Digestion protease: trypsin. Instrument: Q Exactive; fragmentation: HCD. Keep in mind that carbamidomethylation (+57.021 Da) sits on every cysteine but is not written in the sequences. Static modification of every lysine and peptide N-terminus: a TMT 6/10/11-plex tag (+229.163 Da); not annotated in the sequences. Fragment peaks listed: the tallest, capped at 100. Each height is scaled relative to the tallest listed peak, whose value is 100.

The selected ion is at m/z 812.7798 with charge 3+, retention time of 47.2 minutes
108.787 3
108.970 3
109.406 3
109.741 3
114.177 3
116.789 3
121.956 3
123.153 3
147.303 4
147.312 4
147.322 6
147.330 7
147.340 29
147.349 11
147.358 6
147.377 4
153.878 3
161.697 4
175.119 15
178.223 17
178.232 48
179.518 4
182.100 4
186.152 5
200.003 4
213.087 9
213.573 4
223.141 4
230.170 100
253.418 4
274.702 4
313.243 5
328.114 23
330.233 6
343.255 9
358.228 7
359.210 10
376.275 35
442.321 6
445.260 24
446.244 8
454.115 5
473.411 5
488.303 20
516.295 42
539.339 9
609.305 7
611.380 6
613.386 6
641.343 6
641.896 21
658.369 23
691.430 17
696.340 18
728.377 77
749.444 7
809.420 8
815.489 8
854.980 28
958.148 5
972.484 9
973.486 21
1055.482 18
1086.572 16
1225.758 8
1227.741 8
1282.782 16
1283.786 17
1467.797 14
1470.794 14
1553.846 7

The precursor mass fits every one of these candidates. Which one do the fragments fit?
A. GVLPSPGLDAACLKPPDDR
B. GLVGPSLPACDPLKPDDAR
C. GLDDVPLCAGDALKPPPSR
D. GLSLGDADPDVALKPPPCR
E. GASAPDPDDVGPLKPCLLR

Final answer: E, GASAPDPDDVGPLKPCLLR. A count of matched b and y ions gives 1 for A, 1 for B, 2 for C, 1 for D and 13 for E.

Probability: 99%
Fragment annotation:
ion	m/z
intact tag	230.17
b6	728.38
b4	516.30
y13^2	854.98
b3	445.26
y5	658.37
internal DPD	328.11
y9^2	641.90
a4	488.30
b9	1055.48
y10^2	691.43
y9 isotope	1283.79
y9	1282.78
y1	175.12
y8	1225.76
b2	358.23
a2	330.23
y5-17	641.34
y8^2	613.39